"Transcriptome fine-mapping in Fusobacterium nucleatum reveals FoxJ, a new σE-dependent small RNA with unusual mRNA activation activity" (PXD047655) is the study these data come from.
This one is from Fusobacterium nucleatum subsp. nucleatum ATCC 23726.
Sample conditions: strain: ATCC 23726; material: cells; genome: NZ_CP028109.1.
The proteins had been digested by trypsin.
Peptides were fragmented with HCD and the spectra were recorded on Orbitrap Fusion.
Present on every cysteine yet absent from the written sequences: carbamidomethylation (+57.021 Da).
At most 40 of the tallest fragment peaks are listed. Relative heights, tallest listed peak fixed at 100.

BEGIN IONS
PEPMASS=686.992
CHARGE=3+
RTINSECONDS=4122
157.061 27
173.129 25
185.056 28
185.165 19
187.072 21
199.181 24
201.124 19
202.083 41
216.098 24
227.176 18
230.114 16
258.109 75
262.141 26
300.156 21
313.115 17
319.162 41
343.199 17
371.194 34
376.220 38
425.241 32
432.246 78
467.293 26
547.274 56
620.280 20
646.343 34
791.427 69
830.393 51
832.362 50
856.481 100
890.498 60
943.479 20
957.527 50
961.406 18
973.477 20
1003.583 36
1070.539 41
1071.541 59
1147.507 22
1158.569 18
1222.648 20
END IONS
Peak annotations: 262.141 [y2]; 319.162 [y3]; 432.246 [y4]; 547.274 [y5]; 646.343 [y6]; 856.481 [y8]; 957.527 [y9]; 1222.648 [y11]; 202.083 [b2]; 185.056 [b2-17]; 313.115 [b3-17]; 425.241 [int. PLVD]
Best match: SNQSM(ox)CLHQTPLVDLGDK (confidence 99%)
Elemental formula: C84H139N25O31S2
Calculated monoisotopic mass: 2057.9510 Da
Intensity explained: 37%
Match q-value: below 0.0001
Source protein: DNA-directed RNA polymerase subunit beta (rpoB, Q8RHI6)
Position in protein: 710-727
Species: Fusobacterium nucleatum
Order not fixed by the main ion series: S1-N2, Q3-L7, H8-Q9, P11-L12, D17-K18